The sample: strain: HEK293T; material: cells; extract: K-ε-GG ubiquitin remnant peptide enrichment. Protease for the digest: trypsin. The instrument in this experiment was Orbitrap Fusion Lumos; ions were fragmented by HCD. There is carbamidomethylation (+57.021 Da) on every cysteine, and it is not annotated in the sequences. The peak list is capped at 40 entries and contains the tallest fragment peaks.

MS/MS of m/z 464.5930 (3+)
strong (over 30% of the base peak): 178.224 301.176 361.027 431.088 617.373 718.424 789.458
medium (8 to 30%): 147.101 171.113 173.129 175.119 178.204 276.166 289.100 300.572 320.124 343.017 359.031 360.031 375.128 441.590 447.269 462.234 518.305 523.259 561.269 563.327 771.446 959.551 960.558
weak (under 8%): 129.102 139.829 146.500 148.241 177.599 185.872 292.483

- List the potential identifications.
  IGDFGLATVK[+114.0429]TR [99%]

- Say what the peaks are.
  b2 = 171.11; y1 = 175.12; y2 = 276.17; GDF internal = 320.12; y3 = 518.31; y4 = 617.37; y5 = 718.42; y6-H2O = 771.45; y6 = 789.46

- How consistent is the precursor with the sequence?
  Using the theoretical m/z of 464.5929, one obtains an error of +0.2 ppm.

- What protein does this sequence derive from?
  Serine/threonine-protein kinase A-Raf (ARAF, P10398), residues 445 to 456.

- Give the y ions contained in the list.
  y1, y2, y3, y4, y5 and y6.

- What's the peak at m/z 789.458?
  That peak, m/z 789.458, is y6: the last 6 residues (ATVKTR), charge 1+.